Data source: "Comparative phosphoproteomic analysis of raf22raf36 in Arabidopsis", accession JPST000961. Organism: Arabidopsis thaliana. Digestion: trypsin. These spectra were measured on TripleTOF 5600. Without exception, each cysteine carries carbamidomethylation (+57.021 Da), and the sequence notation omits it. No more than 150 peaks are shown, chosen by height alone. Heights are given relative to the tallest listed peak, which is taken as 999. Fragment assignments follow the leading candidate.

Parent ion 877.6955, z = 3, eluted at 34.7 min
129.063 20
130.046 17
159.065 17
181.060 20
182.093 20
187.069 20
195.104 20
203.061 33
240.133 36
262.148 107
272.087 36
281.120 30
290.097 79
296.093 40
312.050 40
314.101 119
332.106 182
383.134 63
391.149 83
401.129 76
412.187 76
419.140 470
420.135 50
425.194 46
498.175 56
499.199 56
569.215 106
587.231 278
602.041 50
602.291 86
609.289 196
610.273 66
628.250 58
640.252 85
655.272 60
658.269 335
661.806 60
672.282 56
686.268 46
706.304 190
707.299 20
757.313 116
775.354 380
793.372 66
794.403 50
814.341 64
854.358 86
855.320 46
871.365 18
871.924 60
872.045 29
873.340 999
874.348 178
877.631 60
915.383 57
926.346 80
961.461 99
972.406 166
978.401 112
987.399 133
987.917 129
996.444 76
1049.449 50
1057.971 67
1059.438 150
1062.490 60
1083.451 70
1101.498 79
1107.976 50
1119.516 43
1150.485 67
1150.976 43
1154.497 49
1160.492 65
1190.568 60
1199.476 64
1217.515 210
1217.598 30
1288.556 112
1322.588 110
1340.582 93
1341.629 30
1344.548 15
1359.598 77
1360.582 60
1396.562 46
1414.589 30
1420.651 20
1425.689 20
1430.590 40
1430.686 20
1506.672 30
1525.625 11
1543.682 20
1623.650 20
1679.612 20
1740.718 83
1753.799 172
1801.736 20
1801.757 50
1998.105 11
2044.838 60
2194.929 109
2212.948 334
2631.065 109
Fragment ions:
* 609.289 = y5
* 873.340 = y7
* 972.406 = y8
* 1059.438 = y9
* 1160.492 = y10
* 1217.515 = y11
* 1288.556 = y12
* 1359.598 = y13
* 1801.757 = y18
* 987.399 = y20++
* 2044.838 = y21
* 2212.948 = y23
* 1150.485 = y24++
* 332.106 = b3
* 419.140 = b4
* 587.231 = b6
* 658.269 = b7
* 1414.589 = b16
* 775.354 = y7-H3PO4
* 855.320 = y7-H2O
* 961.461 = y9-H3PO4
* 1062.490 = y10-H3PO4
* 1119.516 = y11-H3PO4
* 1199.476 = y11-H2O
* 1190.568 = y12-H3PO4
* 707.299 = y14-NH3++
* 978.401 = y20-H2O++
* 1049.449 = y22-H2O++
* 2194.929 = y23-H2O
* 1057.971 = y23-H3PO4++
* 1101.498 = y24-H3PO4++
* 314.101 = b3-H2O
* 401.129 = b4-H2O
* 498.175 = b5-H2O
* 569.215 = b6-H2O
* 640.252 = b7-H2O
* 926.346 = b11-H2O
* 1396.562 = b16-H2O
* 1740.718 = b20-H2O
* 391.149 = a4
* 2631.065 = precursor
* 240.133 = PAA internal
* 272.087 = SDS-H2O internal
* 290.097 = SDS internal
* 874.348 = y7 13C
Top candidate: (+42.01)-SSDSPAAGDGGEQAAAGTSVPS(+79.97)PSYDK
Probability: 98%
Formula: C104H160N29O49P
Theoretical neutral mass: 2630.0657 Da
Mass error: -0.4 ppm
Explained intensity: 67%
Cleavages seen: 13 of 26
Protein's organism: Arabidopsis thaliana
Residues the ladder does not order: S1-D3, P5-A6, G8-D9, G10-A14, P21-S22, P23-K27